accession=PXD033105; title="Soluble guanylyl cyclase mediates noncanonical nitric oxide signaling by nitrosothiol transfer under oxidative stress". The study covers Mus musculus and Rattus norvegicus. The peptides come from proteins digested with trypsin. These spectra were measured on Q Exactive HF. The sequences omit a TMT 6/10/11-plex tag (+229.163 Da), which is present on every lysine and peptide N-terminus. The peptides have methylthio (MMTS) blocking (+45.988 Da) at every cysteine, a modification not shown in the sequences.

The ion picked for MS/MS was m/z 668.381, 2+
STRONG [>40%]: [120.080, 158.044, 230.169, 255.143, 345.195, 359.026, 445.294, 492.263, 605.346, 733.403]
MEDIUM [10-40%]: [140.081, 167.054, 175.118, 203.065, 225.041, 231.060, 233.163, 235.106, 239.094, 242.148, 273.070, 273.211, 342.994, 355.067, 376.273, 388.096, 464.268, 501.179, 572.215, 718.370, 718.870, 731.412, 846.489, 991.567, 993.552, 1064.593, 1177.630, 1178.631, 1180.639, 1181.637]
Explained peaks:
- 175.118: y1+
- 731.412: y6+
- 991.567: y8+
- 345.195: b1+
- 492.263: b2+
- 605.346: b3+
- 733.403: b4+
- 846.489: b5+
- 993.552: b6+
- 1064.593: b7+
- 255.143: y2-NH3+
- 464.268: a2+
- 242.148: int LQ
- 120.080: F immonium
- 230.169: whole tag
Top candidate: DFLQLFAPR (prob. 0.99)
Chemical formula: C61[13C]4H99N14[15N]O15
Monoisotopic mass: 1334.7550 Da
Explained intensity: 48%